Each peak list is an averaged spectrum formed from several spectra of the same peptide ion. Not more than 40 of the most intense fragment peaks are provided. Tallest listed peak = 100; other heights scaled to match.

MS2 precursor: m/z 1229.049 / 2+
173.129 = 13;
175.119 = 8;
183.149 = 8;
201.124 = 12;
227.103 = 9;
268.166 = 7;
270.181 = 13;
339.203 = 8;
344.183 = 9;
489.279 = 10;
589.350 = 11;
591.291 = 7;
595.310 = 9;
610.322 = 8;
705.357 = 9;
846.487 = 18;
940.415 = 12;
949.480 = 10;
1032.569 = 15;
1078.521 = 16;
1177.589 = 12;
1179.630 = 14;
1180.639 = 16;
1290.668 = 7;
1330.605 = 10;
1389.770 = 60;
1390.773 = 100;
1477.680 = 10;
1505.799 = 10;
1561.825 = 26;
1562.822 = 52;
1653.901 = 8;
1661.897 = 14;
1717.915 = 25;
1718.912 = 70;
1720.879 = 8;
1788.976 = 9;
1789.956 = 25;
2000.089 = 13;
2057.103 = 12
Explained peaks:
173.129 → a(2)
175.119 → y(1)
201.124 → b(2)
591.291 → y(5)
940.415 → y(8)
1330.605 → y(11)
1477.680 → y(12)
Top hit: SLEESADTFFYQVAYDMGIDR
Confidence: high
Runners-up: none close
Modifications: none
Formula: C109H157N25O38S
Theoretical neutral mass: 2456.0842 Da
Explained intensity: 10%

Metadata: Sample source (organism): Escherichia coli. Precursor fragmentation: HCD.